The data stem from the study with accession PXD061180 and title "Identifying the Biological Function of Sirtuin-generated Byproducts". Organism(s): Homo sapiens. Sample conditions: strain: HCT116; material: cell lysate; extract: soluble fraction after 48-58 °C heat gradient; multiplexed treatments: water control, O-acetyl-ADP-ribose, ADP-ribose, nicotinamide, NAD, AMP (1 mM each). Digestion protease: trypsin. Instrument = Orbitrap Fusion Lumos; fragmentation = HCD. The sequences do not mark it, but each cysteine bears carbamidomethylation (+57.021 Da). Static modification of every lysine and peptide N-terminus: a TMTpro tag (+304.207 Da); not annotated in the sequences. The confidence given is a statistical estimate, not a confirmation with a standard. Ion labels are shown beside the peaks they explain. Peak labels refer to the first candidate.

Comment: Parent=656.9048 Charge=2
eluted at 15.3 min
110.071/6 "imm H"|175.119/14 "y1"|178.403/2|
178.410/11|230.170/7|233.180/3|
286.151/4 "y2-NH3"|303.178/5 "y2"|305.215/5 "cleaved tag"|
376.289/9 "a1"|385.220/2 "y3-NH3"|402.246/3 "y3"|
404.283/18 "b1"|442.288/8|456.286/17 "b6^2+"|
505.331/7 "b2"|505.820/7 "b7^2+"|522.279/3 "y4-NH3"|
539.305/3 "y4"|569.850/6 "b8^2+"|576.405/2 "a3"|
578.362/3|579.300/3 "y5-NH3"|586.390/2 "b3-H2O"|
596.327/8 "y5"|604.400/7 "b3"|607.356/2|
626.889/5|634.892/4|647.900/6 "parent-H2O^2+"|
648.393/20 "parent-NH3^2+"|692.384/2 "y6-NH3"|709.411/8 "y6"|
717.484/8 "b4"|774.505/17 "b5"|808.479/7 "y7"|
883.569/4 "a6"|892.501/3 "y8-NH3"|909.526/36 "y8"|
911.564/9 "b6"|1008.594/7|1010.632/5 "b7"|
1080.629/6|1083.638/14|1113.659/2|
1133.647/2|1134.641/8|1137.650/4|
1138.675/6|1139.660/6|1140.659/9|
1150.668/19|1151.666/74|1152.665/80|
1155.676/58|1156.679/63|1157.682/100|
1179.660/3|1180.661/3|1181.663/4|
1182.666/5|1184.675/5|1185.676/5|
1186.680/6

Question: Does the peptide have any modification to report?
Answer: None to report.

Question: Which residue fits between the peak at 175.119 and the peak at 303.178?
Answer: With a residue mass of 128.059, glutamine (Q) matches the gap of 128.059.

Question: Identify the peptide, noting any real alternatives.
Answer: VTVLGHVQR
Conf.: very strong

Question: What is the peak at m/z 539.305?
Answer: For m/z 539.305, the assignment is y4: the last 4 residues (HVQR), charge 1+.